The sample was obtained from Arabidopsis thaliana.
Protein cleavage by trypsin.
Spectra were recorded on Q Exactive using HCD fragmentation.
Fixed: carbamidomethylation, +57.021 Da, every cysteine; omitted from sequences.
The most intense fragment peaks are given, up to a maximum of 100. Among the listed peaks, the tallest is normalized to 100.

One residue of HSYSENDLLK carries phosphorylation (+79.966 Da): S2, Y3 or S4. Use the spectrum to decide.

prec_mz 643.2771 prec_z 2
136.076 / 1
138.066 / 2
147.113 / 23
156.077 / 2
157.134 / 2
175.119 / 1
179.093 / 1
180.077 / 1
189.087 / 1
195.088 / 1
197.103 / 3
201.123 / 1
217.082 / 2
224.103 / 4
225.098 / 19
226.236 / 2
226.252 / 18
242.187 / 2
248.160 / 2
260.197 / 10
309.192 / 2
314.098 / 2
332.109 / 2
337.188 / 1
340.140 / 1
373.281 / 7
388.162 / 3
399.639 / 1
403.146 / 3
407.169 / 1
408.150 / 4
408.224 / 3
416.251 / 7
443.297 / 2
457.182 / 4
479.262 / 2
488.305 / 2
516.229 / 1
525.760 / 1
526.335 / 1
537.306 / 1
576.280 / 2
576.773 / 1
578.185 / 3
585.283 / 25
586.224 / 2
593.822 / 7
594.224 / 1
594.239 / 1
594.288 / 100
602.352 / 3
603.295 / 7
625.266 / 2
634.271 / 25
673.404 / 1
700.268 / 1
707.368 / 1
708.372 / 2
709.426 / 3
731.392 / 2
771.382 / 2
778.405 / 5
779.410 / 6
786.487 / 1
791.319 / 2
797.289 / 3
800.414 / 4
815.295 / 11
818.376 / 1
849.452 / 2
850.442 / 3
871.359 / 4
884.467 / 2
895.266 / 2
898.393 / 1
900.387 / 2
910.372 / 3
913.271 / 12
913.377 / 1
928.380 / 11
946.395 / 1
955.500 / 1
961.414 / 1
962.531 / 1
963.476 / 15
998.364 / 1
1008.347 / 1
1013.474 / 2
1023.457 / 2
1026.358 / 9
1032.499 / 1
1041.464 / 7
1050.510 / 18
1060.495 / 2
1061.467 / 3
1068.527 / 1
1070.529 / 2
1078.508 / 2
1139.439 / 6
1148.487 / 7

When tested against b3 at 388.162 and y7 at 898.393, the placement at S4 holds and the placement at Y3 does not. Ion evidence (b2 at 225.098, b3 at 388.162 and y7 at 898.393) fits S4, not S2. The position is S4, as in HSYS(ph)ENDLLK.

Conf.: 99%
Assignments: 147.113 (y1 +K) | 260.197 (y2 +L) | 373.281 (y3 +L) | 488.305 (y4 +D) | 602.352 (y5 +N) | 731.392 (y6 +E) | 898.393 (y7 +S(ph)) | 1148.487 (y9 +SY) | 225.098 (b2 +HS) | 388.162 (b3 +Y) | 913.271 (b7) | 1026.358 (b8 +L) | 1139.439 (b9 +L) | 242.187 (y2-H2O) | 800.414 (y7-H3PO4) | 963.476 (y8-H3PO4) | 1050.510 (y9-H3PO4) | 525.760 (y9-H3PO4^2) | 457.182 (b4-H3PO4) | 586.224 (b5-H3PO4) | 700.268 (b6-H3PO4) | 815.295 (b7-H3PO4) | 895.266 (b7-H2O) | 408.150 (b7-H3PO4^2) | 928.380 (b8-H3PO4) | 1008.347 (b8-H2O) | 1041.464 (b9-H3PO4) | 197.103 (a2) | 998.364 (a8) | 594.288 (prec-H3PO4^2) | 634.271 (prec-H2O^2) | 136.076 (immonium Y)